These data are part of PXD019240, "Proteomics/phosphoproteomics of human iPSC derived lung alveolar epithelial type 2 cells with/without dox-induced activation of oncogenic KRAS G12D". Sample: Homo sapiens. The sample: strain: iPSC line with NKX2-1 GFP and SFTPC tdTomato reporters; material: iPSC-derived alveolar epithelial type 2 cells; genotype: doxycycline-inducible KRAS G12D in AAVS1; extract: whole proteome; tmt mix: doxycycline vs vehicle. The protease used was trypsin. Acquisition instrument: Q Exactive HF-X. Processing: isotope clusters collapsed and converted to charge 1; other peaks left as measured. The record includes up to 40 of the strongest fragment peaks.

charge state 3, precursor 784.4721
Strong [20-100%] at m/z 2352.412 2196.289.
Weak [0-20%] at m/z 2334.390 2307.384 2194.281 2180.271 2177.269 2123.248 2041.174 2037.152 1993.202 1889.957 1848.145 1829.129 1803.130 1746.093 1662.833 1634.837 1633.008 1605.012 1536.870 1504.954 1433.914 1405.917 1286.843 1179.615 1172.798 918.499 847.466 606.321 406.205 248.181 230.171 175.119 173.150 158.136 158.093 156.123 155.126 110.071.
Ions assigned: 158.093: y1-NH3, 175.119: y1, 230.171: whole tag, 406.205: y4, 606.321: y6, 847.466: y8, 918.499: y9, 1172.798: b4, 1179.615: y11, 1286.843: b5, 1405.917: a6, 1433.914: b6, 1504.954: b7, 1536.870: y12, 1605.012: a8, 1633.008: b8, 1746.093: b9, 1829.129: b10-H2O, 1993.202: y14
Rank 1: [TMT6plex]-EK[TMT6plex]VK[TMT6plex]NFAQLTVSGSR
Posterior probability: 0.99
Modified residues: a TMT 6/10/11-plex tag on the N-terminus, a TMT 6/10/11-plex tag on K2 and a TMT 6/10/11-plex tag on K4; Chemical formula: C96[13C]12H182N25[15N]3O29; Monoisotopic mass: 2350.3941 Da; Bond coverage: 10 of 14; From protein: Replication factor C subunit 4 (RFC4, P35249); Order taken from the database: K2-V3, T10-V11, S12-S14